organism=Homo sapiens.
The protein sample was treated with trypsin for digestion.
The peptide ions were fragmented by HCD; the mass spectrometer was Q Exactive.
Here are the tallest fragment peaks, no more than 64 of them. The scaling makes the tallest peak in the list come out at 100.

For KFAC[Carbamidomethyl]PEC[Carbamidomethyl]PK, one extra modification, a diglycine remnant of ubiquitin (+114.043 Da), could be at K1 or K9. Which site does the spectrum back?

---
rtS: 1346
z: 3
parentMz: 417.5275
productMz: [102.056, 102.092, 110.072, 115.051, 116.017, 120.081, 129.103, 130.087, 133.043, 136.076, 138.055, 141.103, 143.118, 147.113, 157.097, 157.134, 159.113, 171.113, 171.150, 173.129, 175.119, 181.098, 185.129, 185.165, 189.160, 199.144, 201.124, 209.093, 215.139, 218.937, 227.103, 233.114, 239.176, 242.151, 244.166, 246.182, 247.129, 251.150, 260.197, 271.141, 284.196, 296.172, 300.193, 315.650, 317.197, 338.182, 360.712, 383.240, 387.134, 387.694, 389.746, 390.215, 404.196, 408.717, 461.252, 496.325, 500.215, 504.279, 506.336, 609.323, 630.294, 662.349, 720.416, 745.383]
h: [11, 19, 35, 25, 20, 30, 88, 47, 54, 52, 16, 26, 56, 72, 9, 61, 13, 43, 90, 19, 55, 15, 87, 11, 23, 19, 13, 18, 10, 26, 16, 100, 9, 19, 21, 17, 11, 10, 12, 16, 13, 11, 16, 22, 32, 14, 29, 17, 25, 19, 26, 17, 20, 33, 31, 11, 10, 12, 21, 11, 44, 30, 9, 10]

Supporting ion data: y1+ at 147.113, b3+ at 461.252 and y5+ at 630.294. Fit: K1, not K9. The modification resides on K1; written in full, K[GG]FAC[Carbamidomethyl]PEC[Carbamidomethyl]PK.

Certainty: 99%
Peak identities: 129.10 y1-H2O+, 147.11 y1+, 133.04 imm. C(cam), 130.09 y1-NH3+, 630.29 y5+, 461.25 b3+, 120.08 imm. F, 315.65 y5++, 244.17 y2+, 404.20 y3+, 390.22 b2+, 102.06 imm. E